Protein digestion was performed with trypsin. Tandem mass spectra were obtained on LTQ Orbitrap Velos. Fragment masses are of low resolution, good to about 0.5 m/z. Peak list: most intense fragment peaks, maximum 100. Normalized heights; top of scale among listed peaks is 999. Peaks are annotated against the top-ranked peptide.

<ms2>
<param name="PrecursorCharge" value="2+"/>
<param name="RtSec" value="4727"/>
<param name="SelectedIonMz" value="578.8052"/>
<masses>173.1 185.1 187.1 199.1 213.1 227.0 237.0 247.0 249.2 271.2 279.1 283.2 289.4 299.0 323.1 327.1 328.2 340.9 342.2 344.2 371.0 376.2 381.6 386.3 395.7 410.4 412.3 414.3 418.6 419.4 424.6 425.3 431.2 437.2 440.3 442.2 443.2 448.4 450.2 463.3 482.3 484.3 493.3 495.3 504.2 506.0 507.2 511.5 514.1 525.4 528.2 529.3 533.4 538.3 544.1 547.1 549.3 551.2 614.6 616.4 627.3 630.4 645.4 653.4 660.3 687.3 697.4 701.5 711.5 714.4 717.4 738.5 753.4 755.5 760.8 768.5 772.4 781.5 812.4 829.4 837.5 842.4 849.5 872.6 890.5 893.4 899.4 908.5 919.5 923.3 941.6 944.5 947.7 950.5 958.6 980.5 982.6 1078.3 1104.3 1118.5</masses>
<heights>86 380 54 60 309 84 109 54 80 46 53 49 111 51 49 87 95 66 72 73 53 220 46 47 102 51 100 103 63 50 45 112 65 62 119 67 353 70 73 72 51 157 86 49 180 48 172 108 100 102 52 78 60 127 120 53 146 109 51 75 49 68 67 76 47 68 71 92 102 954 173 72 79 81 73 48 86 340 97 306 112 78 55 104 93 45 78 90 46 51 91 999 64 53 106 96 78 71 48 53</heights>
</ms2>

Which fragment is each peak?
y3+ = 376.2; y4+ = 504.2; y6+ = 714.4; y7+ = 829.4; y8+ = 944.5; b2+ = 213.1; b3+ = 328.2; b4+ = 443.2; b6+ = 653.4; b7+ = 781.5; b9+ = 982.6; y6-NH3+ = 697.4; y7-NH3+ = 812.4; b4-H2O+ = 425.3; a2+ = 185.1; a7+ = 753.4

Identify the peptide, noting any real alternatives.
1. VLDDPLQNSR (99%)